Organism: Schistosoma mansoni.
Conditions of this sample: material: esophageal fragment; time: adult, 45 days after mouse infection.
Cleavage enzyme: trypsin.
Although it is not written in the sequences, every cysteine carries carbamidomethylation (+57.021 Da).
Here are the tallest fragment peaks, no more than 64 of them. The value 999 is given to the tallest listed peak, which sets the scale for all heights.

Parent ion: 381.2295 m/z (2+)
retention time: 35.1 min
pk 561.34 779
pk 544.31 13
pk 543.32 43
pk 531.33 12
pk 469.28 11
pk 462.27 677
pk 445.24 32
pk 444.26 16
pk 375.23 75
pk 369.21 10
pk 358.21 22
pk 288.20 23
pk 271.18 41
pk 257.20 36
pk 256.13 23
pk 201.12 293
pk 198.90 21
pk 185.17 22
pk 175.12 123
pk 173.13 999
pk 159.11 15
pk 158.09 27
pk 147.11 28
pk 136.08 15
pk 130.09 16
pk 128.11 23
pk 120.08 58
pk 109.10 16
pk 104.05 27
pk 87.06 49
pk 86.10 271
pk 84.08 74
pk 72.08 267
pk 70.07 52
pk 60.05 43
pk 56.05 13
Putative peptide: SLVSSLR [near certain, 99%]
Precursor error: +0.2 ppm | Bonds covered: 5 of 6 | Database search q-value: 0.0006
Peak labels:
- 173.13: a2
- 561.34: y5
- 462.27: y4
- 201.12: b2
- 86.10: L/I immonium
- 72.08: V immonium
- 175.12: y1
- 375.23: y3
- 60.05: a1
- 543.32: y5-18
- 271.18: y2-17
- 445.24: y4-17
- 158.09: y1-17
- 288.20: y2
- 358.21: y3-17
- 444.26: y4-18
- 544.31: y5-17
- 369.21: b4-18